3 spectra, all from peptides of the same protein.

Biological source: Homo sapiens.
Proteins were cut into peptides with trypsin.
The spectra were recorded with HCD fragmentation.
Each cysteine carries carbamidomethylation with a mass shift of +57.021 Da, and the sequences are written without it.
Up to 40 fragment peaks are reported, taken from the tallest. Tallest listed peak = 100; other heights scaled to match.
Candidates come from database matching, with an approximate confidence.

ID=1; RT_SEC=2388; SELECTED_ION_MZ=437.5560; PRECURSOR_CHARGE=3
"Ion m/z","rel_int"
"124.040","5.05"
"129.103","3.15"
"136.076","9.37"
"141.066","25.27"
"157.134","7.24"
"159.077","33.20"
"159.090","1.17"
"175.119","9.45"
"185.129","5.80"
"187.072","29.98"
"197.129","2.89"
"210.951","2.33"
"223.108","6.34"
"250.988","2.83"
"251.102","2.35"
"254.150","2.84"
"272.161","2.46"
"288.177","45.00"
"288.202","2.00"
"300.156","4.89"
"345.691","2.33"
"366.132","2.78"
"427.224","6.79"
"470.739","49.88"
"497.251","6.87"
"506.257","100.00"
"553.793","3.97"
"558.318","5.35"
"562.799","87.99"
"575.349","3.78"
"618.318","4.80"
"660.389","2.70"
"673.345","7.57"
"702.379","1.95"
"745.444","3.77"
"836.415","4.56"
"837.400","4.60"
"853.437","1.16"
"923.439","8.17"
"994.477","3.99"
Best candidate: GELASYDMRLR [secure, 99%]
Assigned peaks:
136.076 → imm(Y)
157.134 → int LA-CO
159.077 → a2
175.119 → y1
185.129 → int LA
187.072 → b2
223.108 → int SY-CO
251.102 → int SY
272.161 → a3
288.177 → y4^2+
288.202 → y2
300.156 → b3
345.691 → y5^2+
366.132 → int SYD
427.224 → y6^2+
470.739 → y7^2+
497.251 → y8-H2O^2+
506.257 → y8^2+
553.793 → y9-H2O^2+
558.318 → y4-NH3
562.799 → y9^2+
575.349 → y4
618.318 → y10-H2O^2+
673.345 → y5-NH3
836.415 → y6-NH3
853.437 → y6
923.439 → y7-NH3
994.477 → y8-NH3

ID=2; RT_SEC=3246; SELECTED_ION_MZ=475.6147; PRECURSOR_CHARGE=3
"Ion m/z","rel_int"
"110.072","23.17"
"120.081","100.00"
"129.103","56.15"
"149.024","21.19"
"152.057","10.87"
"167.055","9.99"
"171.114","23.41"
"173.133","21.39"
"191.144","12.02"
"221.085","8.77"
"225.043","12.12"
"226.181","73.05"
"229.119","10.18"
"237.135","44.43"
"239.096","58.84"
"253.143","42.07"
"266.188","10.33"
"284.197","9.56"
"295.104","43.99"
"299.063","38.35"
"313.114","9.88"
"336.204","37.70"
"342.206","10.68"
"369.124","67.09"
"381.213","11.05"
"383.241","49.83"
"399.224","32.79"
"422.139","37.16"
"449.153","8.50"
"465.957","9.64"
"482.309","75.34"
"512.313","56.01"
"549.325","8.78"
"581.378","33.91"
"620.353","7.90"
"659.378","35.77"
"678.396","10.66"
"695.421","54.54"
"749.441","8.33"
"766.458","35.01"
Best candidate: [Acetyl]-KLDLFANVVHVK [secure, 99%]
Assigned peaks:
110.072 → imm(H)
120.081 → imm(F)
129.103 → y1-H2O
171.114 → b1
229.119 → int LD
237.135 → int VH
266.188 → b2-H2O
284.197 → b2
336.204 → int VVH
342.206 → int LDL
381.213 → b3-H2O
383.241 → y3
399.224 → b3
482.309 → y4
512.313 → b4
581.378 → y5
659.378 → b5
678.396 → y6-NH3
695.421 → y6
749.441 → y7-NH3
766.458 → y7

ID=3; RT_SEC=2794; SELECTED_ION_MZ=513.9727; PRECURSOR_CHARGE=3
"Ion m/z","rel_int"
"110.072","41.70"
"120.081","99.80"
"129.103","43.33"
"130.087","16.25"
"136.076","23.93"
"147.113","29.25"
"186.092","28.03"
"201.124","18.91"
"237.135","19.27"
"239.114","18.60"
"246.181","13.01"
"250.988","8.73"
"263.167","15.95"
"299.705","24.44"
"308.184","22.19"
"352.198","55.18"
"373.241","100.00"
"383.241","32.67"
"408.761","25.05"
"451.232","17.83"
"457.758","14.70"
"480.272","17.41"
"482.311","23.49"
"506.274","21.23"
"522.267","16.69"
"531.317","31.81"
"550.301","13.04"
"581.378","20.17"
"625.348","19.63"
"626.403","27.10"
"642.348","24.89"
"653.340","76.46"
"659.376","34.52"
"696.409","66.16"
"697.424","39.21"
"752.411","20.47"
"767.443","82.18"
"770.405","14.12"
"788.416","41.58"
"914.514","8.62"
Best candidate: RKLDLFAN[Deamidated]VVHVK [secure, 99%]
Assigned peaks:
110.072 → imm(H)
120.081 → imm(F)
129.103 → y1-H2O
130.087 → y1-NH3
147.113 → y1
246.181 → y2
383.241 → y3
451.232 → int N[Deamidated]VVH
457.758 → y8^2+
480.272 → b8^2+
482.311 → y4
581.378 → y5
626.403 → b5
696.409 → y6
767.443 → y7
914.514 → y8

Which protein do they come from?
Isocitrate dehydrogenase [NAD] subunit beta, mitochondrial (IDH3B, O43837).

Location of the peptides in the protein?
GELASYDMRLR (123-133), RKLDLFANVVHVK (134-146), KLDLFANVVHVK (135-146).

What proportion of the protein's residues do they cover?
Coverage by residue: 24 of 385 (6%).